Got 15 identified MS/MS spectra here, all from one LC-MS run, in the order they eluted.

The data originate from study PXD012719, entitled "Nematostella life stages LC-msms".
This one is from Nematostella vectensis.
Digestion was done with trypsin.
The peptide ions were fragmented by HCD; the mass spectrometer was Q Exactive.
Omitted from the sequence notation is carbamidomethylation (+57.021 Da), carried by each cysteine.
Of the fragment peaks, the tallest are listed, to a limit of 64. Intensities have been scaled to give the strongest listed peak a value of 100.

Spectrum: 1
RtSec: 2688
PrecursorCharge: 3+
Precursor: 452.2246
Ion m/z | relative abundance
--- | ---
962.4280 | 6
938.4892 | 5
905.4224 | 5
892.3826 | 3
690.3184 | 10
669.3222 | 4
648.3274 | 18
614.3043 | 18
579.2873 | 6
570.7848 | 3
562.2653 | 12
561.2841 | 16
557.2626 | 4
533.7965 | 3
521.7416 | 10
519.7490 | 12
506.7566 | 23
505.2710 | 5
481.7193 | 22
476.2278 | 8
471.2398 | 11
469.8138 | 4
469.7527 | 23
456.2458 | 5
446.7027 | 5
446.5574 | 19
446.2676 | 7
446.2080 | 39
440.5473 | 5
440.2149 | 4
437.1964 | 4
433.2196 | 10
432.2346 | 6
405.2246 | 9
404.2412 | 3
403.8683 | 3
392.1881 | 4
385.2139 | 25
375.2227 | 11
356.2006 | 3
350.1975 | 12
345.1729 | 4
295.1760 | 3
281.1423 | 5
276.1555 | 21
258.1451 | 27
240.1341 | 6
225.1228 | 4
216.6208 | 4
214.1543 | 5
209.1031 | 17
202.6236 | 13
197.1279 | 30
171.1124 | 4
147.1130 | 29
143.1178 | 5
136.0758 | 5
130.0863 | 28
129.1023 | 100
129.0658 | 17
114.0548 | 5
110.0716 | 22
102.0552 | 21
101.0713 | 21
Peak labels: 147.1130: y_1, 276.1555: y_2, 375.2227: y_3, 446.2676: y_4, 561.2841: y_5, 281.1423: y_5²⁺, 648.3274: y_6, 905.4224: y_8, 521.7416: y_9²⁺, 557.2626: y_10²⁺, 579.2873: b_5, 129.1023: y_1-H2O, 130.0863: y_1-NH3, 258.1451: y_2-H2O, 225.1228: b_2-NH3, 295.1760: b_3-H2O, 432.2346: b_4-H2O, 433.2196: b_4-NH3, 216.6208: b_4-H2O²⁺, 562.2653: b_5-NH3, 690.3184: b_6-NH3, 345.1729: b_6-H2O²⁺, 892.3826: b_8-NH3, 446.2080: b_8-H2O²⁺, 962.4280: b_9-H2O, 481.7193: b_9-H2O²⁺, 101.0713: a_1, 214.1543: a_2, 446.5574: prec-NH3³⁺, 143.1178: internal-AV-CO, 171.1124: internal-AV, 209.1031: internal-AH, 102.0552: immonium E, 110.0716: immonium H
Ranking:
1. QLAHEQSDAVEK (99%)

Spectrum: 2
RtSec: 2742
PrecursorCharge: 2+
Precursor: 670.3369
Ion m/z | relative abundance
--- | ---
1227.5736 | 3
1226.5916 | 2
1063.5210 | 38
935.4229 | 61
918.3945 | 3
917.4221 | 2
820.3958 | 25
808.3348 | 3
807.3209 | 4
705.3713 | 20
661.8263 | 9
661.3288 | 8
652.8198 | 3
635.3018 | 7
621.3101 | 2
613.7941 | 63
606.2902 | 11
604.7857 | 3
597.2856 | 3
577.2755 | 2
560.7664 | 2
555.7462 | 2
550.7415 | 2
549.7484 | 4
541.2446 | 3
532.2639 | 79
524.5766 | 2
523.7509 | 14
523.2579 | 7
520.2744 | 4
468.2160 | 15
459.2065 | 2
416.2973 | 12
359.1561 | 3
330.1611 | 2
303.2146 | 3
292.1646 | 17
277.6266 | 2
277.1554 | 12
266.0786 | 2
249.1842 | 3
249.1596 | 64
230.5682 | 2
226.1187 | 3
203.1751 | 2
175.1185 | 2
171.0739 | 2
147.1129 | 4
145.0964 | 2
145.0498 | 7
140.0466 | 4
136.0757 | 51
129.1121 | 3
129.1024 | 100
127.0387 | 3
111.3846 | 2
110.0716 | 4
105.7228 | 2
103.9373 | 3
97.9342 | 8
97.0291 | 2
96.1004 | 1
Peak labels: 147.1129: y_1, 303.2146: y_2, 416.2973: y_3, 705.3713: y_5, 820.3958: y_6, 935.4229: y_7, 468.2160: y_7²⁺, 1063.5210: y_8, 532.2639: y_8²⁺, 1226.5916: y_9, 613.7941: y_9²⁺, 277.1554: b_2, 520.2744: b_4, 635.3018: b_5, 597.2856: b_9²⁺, 129.1024: y_1-H2O, 917.4221: y_7-H2O, 918.3945: y_7-NH3, 459.2065: y_7-H2O²⁺, 523.2579: y_8-H2O²⁺, 523.7509: y_8-NH3²⁺, 604.7857: y_9-H2O²⁺, 249.1596: a_2, 661.3288: prec-H2O²⁺, 661.8263: prec-NH3²⁺, 292.1646: internal-YK, 359.1561: internal-KDD, 129.1121: immonium R, 136.0757: immonium Y
Ranking:
1. IYKDDCELRK (99%)

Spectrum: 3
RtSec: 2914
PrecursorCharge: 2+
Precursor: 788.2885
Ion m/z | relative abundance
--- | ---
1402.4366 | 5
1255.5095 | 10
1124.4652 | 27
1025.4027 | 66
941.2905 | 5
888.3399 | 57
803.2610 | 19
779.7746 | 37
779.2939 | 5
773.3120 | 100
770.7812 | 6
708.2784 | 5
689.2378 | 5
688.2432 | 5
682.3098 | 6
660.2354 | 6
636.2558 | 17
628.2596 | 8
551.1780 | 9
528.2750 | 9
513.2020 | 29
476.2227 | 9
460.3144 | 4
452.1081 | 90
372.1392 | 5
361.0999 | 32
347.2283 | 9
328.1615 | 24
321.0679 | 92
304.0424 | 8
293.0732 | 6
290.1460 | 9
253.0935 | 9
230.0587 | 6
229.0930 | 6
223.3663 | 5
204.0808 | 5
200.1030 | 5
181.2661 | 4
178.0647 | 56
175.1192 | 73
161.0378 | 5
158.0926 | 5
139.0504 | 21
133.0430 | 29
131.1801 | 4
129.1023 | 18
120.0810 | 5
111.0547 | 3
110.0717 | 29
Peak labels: 175.1192: y_1, 290.1460: y_2, 476.2227: y_3, 636.2558: y_4, 773.3120: y_5, 888.3399: y_6, 1025.4027: y_7, 513.2020: y_7²⁺, 1124.4652: y_8, 1255.5095: y_9, 628.2596: y_9²⁺, 708.2784: y_10²⁺, 321.0679: b_2, 452.1081: b_3, 551.1780: b_4, 688.2432: b_5, 803.2610: b_6, 158.0926: y_1-NH3, 133.0430: a_1, 293.0732: a_2, 779.2939: prec-H2O²⁺, 779.7746: prec-NH3²⁺, 253.0935: internal-HD, 110.0717: immonium H
Ranking:
1. CCMVHDHCWDR (99%)

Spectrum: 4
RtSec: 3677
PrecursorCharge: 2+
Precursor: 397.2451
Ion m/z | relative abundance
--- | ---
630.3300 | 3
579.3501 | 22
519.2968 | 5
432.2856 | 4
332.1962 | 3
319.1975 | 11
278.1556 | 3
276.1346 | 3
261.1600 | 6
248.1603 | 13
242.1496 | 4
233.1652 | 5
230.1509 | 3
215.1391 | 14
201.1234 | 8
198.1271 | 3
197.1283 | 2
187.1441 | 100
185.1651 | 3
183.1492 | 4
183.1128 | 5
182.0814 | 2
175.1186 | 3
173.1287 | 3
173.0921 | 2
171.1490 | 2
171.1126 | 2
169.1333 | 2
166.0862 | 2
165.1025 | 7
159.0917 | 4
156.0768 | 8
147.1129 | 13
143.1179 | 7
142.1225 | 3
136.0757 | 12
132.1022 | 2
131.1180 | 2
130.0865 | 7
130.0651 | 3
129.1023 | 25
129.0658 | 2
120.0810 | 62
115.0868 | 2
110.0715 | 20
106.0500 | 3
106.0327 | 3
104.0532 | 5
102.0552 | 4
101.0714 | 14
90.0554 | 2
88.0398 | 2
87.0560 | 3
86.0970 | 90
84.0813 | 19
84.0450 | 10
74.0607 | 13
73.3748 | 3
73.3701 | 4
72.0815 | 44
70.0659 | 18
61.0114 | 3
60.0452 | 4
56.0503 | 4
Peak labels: 147.1129: y_1, 248.1603: y_2, 319.1975: y_3, 432.2856: y_4, 579.3501: y_5, 215.1391: b_2, 129.1023: y_1-H2O, 130.0865: y_1-NH3, 230.1509: y_2-H2O, 197.1283: b_2-H2O, 74.0607: a_1, 187.1441: a_2, 173.0921: internal-AT, 233.1652: internal-IF-CO, 261.1600: internal-IF, 332.1962: internal-FLA, 84.0813: immonium K-NH3, 86.0970: immonium L/I, 120.0810: immonium F
Ranking:
1. TIFLATK (99%)

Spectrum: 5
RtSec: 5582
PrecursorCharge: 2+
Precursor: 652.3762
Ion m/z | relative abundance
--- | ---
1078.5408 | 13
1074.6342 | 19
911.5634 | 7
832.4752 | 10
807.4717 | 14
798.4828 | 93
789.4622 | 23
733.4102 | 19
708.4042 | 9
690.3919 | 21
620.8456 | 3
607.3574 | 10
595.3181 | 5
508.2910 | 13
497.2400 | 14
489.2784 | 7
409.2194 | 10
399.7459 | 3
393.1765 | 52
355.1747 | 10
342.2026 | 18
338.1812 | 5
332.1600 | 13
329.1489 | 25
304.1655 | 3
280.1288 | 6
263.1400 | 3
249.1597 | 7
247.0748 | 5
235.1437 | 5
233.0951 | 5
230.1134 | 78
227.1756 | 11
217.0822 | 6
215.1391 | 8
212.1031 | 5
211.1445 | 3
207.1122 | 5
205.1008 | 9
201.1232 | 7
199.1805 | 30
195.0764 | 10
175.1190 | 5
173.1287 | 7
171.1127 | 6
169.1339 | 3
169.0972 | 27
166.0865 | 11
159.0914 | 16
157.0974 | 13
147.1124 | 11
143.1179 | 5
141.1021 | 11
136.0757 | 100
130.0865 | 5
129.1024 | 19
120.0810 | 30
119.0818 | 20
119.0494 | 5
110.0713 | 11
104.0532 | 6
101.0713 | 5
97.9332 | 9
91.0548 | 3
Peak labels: 175.1190: y_1, 489.2784: y_5, 798.4828: y_8, 399.7459: y_8²⁺, 911.5634: y_9, 1074.6342: y_10, 230.1134: b_2, 393.1765: b_3, 212.1031: b_2-H2O, 101.0713: immonium Q, 136.0757: immonium Y
Ranking:
1. TQYIPVLGGSLR (90%)

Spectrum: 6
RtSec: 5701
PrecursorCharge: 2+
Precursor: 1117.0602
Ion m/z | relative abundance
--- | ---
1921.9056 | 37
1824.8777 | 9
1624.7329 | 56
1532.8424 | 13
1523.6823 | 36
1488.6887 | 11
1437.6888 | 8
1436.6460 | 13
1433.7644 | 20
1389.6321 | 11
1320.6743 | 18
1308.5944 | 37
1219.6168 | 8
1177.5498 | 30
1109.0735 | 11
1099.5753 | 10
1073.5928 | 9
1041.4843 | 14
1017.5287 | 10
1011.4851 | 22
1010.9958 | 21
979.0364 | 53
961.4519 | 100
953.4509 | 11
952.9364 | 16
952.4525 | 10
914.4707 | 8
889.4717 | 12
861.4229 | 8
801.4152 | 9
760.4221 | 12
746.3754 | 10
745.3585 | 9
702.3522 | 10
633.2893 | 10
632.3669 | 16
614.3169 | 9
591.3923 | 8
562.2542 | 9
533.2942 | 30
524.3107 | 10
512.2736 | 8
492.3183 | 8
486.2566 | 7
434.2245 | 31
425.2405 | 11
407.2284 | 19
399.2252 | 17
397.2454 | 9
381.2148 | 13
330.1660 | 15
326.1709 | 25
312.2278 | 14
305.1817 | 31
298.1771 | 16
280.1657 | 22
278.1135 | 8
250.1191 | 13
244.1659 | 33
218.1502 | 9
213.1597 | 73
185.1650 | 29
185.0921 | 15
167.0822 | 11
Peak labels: 218.1502: y_2, 305.1817: y_3, 434.2245: y_4, 533.2942: y_5, 632.3669: y_6, 760.4221: y_7, 889.4717: y_8, 1017.5287: y_9, 1177.5498: y_10, 1308.5944: y_11, 1436.6460: y_12, 1523.6823: y_13, 1624.7329: y_14, 1921.9056: y_17, 961.4519: y_17²⁺, 1010.9958: y_18²⁺, 213.1597: b_2, 312.2278: b_3, 952.4525: y_17-H2O²⁺, 952.9364: y_17-NH3²⁺, 591.3923: b_6-H2O, 185.1650: a_2, 167.0822: internal-PS-H2O, 185.0921: internal-PS, 280.1657: internal-PSI-H2O, 298.1771: internal-PSI, 397.2454: internal-VPSI, 399.2252: internal-PSIT, 486.2566: internal-PSITS, 614.3169: internal-PSITSQ
Ranking:
1. LVVPSITSQMCQEQVVESAK (99%)

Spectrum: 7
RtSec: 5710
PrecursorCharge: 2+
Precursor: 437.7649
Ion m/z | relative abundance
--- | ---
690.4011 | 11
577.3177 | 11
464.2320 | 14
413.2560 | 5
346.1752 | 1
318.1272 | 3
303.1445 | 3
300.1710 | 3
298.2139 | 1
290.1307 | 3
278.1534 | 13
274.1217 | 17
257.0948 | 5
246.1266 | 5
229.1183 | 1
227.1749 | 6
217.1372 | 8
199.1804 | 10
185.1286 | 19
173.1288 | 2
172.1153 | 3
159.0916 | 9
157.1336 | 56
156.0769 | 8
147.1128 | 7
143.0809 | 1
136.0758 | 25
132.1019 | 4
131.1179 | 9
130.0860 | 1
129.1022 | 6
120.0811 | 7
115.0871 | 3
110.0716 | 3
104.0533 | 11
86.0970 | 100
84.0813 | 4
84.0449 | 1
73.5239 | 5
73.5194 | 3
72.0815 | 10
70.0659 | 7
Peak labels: 147.1128: y_1, 278.1534: y_2, 464.2320: y_3, 577.3177: y_4, 690.4011: y_5, 185.1286: b_2, 298.2139: b_3, 129.1022: y_1-H2O, 130.0860: y_1-NH3, 157.1336: a_2, 199.1804: internal-LI-CO, 227.1749: internal-LI, 290.1307: internal-WM-CO, 300.1710: internal-IW, 318.1272: internal-WM, 413.2560: internal-IIW, 84.0813: immonium K-NH3, 86.0970: immonium L/I, 104.0533: immonium M, 159.0916: immonium W
Ranking:
1. ALIIWMK (98%)

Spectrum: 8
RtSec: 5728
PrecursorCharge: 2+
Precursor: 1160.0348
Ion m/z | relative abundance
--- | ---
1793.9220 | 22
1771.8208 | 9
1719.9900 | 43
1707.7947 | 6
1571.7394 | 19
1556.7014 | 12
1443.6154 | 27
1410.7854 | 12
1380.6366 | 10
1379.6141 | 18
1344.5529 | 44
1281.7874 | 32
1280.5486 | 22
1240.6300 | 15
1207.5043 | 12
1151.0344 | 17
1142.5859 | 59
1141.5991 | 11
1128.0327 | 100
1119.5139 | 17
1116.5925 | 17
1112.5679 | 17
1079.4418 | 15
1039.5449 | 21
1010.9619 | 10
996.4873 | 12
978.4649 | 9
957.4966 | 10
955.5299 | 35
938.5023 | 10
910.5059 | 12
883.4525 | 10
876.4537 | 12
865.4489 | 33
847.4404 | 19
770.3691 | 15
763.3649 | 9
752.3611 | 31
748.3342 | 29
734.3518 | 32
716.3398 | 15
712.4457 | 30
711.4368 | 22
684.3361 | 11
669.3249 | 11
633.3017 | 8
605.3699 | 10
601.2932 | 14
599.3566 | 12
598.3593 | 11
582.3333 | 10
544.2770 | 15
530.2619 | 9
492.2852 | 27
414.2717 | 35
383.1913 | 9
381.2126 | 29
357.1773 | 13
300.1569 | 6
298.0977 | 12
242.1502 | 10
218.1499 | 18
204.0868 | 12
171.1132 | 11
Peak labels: 218.1499: y_2, 381.2126: y_3, 544.2770: y_4, 748.3342: y_6, 1079.4418: y_9, 1207.5043: y_10, 1344.5529: y_11, 1443.6154: y_12, 1556.7014: y_13, 1771.8208: y_15, 171.1132: b_2, 300.1569: b_3, 763.3649: b_7, 876.4537: b_8, 1112.5679: b_10, 1240.6300: b_11, 1571.7394: b_14, 684.3361: y_6-CH4SO, 1280.5486: y_11-CH4SO, 1707.7947: y_15-CH4SO, 383.1913: b_4-H2O, 530.2619: b_5-H2O, 957.4966: b_9-H2O, 1128.0327: prec-CH4SO²⁺, 1151.0344: prec-H2O²⁺
Ranking:
1. GLETFSQIVHQSEDGM(ox)YYAK (99%)

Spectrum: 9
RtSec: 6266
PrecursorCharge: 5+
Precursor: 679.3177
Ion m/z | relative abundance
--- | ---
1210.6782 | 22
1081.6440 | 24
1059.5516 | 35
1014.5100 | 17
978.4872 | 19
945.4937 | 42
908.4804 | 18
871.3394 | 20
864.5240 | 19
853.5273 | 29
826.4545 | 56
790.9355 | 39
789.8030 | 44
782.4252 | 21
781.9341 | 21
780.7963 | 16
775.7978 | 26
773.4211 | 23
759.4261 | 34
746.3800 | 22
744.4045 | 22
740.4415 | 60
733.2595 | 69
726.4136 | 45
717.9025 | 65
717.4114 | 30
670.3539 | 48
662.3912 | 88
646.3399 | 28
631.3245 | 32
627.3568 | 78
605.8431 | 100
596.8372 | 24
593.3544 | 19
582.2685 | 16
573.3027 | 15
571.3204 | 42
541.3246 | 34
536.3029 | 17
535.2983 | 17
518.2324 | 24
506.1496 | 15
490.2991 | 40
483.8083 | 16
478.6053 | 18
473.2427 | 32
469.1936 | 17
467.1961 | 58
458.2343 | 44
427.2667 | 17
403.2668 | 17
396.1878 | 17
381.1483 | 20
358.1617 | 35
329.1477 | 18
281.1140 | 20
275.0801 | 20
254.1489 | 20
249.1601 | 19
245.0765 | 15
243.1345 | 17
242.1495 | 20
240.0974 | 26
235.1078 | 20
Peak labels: 403.2668: y_4, 490.2991: y_5, 627.3568: y_6, 740.4415: y_7, 853.5273: y_8, 427.2667: y_8²⁺, 483.8083: y_9²⁺, 1081.6440: y_10, 541.3246: y_10²⁺, 1210.6782: y_11, 605.8431: y_11²⁺, 662.3912: y_12²⁺, 726.4136: y_13²⁺, 790.9355: y_14²⁺, 826.4545: y_15²⁺, 506.1496: b_4, 733.2595: b_13²⁺, 789.8030: b_14²⁺, 871.3394: b_15²⁺, 596.8372: y_11-H2O²⁺, 717.4114: y_13-H2O²⁺, 717.9025: y_13-NH3²⁺, 781.9341: y_14-H2O²⁺, 782.4252: y_14-NH3²⁺, 780.7963: b_14-H2O²⁺, 235.1078: internal-YA, 242.1495: internal-QL, 243.1345: internal-LE, 245.0765: internal-DE, 275.0801: internal-CN, 329.1477: internal-AEQ, 358.1617: internal-LED
Ranking:
1. ACNCGPDECKASDLYAEQLEDLLIHSAGKK (99%)

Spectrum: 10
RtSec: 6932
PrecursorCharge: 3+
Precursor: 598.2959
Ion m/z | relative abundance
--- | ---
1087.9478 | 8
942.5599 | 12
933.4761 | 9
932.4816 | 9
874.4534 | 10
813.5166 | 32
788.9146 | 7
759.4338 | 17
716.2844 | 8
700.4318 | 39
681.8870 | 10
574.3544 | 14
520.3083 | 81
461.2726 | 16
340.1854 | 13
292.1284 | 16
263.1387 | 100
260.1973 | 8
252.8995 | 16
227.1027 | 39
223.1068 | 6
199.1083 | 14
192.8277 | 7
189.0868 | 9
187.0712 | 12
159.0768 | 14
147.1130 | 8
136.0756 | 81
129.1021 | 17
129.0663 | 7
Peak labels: 147.1130: y_1, 260.1973: y_2, 461.2726: y_4, 574.3544: y_5, 759.4338: y_7, 874.4534: y_8, 187.0712: b_2, 129.1021: y_1-H2O, 159.0768: a_2, 136.0756: immonium Y
Ranking:
1. DAYQAAGELDNALNSIK (90%)

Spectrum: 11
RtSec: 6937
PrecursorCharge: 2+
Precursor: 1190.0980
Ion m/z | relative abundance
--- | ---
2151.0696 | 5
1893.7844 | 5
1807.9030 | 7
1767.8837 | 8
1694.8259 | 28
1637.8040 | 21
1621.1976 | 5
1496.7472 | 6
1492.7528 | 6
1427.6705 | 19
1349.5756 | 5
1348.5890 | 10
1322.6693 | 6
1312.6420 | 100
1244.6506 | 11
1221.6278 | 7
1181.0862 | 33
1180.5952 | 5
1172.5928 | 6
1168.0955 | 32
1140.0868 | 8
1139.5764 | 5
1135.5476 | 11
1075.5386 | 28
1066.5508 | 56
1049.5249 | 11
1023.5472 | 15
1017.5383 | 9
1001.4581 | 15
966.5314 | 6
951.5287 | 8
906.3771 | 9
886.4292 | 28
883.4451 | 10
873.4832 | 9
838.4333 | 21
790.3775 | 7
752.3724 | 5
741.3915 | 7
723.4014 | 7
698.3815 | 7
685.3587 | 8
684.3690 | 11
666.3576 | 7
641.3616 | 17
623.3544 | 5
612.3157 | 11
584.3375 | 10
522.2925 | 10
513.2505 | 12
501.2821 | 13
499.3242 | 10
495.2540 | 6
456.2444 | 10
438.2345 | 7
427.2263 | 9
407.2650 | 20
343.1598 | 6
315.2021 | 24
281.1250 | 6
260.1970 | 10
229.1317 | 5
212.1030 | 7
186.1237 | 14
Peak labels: 315.2021: y_3, 501.2821: y_4, 1244.6506: y_10, 1496.7472: y_12, 1767.8837: y_15, 2151.0696: y_18, 513.2505: b_4, 612.3157: b_5, 1135.5476: b_10, 790.3775: b_14²⁺, 752.3724: b_7-H2O, 1181.0862: prec-H2O²⁺
Ranking:
1. EVFHVSAIHDPAFEWIWPAK (90%)

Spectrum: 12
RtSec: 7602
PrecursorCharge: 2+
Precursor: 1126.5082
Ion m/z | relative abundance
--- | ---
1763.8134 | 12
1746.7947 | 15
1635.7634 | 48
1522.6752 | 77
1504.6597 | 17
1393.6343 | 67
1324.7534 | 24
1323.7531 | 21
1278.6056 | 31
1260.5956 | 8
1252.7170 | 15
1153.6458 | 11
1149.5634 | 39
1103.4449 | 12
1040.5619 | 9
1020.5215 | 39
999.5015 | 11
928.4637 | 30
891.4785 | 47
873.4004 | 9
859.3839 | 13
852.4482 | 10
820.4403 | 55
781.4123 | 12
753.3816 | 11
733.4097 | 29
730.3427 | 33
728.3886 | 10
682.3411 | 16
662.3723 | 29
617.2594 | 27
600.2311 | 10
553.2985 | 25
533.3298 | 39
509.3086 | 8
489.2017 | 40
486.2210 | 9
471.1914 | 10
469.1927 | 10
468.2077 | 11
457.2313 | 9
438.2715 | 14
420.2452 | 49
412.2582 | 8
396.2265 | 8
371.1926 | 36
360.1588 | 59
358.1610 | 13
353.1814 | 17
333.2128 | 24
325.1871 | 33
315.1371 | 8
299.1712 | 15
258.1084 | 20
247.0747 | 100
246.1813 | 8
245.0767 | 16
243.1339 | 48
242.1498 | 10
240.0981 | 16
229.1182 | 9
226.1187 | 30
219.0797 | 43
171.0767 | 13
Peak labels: 246.1813: y_2, 333.2128: y_3, 420.2452: y_4, 533.3298: y_5, 662.3723: y_6, 733.4097: y_7, 820.4403: y_8, 891.4785: y_9, 1020.5215: y_10, 1149.5634: y_11, 1278.6056: y_12, 1393.6343: y_13, 1522.6752: y_14, 1635.7634: y_15, 1763.8134: y_16, 247.0747: b_2, 360.1588: b_3, 489.2017: b_4, 617.2594: b_5, 730.3427: b_6, 859.3839: b_7, 1260.5956: y_12-H2O, 1504.6597: y_14-H2O, 1746.7947: y_16-NH3, 873.4004: y_16-H2O²⁺, 471.1914: b_4-H2O, 600.2311: b_5-NH3, 219.0797: a_2, 240.0981: internal-EQ-H2O, 242.1498: internal-QL, 243.1339: internal-LE, 245.0767: internal-ED, 258.1084: internal-EQ, 353.1814: internal-LEQ-H2O, 358.1610: internal-LED, 371.1926: internal-LEQ, 486.2210: internal-QLED
Ranking:
1. DMLEQLEDEEEASAELSSVK (99%)

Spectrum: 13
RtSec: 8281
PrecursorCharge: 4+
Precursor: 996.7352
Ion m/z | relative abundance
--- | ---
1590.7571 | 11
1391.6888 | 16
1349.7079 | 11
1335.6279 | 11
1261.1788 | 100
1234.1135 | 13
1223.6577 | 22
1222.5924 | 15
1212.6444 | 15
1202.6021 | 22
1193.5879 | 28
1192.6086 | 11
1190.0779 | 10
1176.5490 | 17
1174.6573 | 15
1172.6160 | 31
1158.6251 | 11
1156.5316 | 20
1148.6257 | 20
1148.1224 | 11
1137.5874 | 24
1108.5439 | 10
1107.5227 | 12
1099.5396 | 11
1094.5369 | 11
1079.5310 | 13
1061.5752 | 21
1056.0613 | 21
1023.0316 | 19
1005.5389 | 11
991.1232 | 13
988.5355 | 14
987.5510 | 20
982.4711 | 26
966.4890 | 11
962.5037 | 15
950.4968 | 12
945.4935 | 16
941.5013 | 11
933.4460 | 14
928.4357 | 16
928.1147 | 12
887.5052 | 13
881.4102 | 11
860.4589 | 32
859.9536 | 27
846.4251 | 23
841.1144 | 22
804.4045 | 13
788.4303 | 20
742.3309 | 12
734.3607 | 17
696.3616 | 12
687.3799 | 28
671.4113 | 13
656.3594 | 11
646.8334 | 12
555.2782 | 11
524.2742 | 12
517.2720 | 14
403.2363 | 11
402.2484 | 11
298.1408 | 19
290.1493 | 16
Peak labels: 402.2484: y_4, 517.2720: y_5, 687.3799: y_7, 788.4303: y_8, 887.5052: y_9, 1202.6021: y_12, 1176.5490: y_22²⁺, 734.3607: b_7, 1156.5316: b_21²⁺, 928.1147: b_25³⁺, 941.5013: b_9-H2O
Ranking:
1. (pyro)-QGHFPLAPKPPYVCGFECSGVVEELGEEVTGIDVGAR (90%)

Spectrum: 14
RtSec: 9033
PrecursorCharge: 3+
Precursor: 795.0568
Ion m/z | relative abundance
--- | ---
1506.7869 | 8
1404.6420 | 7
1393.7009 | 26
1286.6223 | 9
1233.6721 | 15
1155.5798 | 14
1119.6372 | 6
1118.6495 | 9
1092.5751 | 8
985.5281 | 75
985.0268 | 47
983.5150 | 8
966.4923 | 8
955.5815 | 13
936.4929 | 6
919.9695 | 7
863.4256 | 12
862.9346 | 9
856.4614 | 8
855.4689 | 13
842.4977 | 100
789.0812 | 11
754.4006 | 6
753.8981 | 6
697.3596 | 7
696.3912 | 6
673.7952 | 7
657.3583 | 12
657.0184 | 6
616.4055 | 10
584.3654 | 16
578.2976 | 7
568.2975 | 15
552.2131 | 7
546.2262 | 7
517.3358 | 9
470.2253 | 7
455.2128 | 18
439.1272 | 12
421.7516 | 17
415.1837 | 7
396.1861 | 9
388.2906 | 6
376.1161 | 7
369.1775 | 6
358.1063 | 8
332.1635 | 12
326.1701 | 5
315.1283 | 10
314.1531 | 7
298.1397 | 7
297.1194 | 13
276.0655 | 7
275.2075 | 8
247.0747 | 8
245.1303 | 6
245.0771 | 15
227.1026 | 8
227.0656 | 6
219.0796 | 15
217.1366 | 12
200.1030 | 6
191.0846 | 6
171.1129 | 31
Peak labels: 275.2075: y_2, 388.2906: y_3, 517.3358: y_4, 616.4055: y_5, 842.4977: y_7, 421.7516: y_7²⁺, 955.5815: y_8, 1118.6495: y_9, 1233.6721: y_10, 1393.7009: y_11, 697.3596: y_11²⁺, 1506.7869: y_12, 753.8981: y_12²⁺, 862.9346: y_14²⁺, 171.1129: b_2, 415.1837: b_4, 546.2262: b_5, 314.1531: internal-MLS-H2O, 326.1701: internal-PEV, 332.1635: internal-MLS, 358.1063: internal-EDM-H2O, 376.1161: internal-EDM, 439.1272: internal-CDY, 455.2128: internal-PEVE, 552.2131: internal-ICDY, 568.2975: internal-PEVEI, 696.3912: internal-PEVEIK, 754.4006: y_12²⁺ iso1
Ranking:
1. GIEDMLSMICDYIPEVEIKK (99%)

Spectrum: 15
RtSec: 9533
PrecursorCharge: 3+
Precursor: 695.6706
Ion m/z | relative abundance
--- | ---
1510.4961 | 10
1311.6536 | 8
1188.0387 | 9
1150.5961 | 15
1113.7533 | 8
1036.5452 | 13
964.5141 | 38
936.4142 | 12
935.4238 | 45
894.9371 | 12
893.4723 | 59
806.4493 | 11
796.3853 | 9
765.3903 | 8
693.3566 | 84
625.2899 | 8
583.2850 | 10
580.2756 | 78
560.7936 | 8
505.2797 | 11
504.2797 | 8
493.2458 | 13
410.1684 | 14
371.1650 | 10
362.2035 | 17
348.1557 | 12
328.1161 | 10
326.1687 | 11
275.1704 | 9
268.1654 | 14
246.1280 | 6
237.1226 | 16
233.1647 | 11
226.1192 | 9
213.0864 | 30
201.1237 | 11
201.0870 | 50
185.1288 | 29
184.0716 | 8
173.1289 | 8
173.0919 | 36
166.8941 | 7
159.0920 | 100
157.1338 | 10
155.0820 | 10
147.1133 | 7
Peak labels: 147.1133: y_1, 275.1704: y_3, 362.2035: y_4, 493.2458: y_5, 580.2756: y_6, 693.3566: y_7, 806.4493: y_8, 893.4723: y_9, 964.5141: y_10, 1150.5961: y_11, 201.0870: b_2, 348.1557: b_3, 935.4238: b_8, 201.1237: y_2-NH3, 173.0919: a_2, 213.0864: internal-DP, 326.1687: internal-PDI, 328.1161: internal-DPD, 410.1684: internal-FFD, 583.2850: internal-PDIWA, 159.0920: immonium W
Ranking:
1. AEFFDPDIWASLISMSGAK (99%)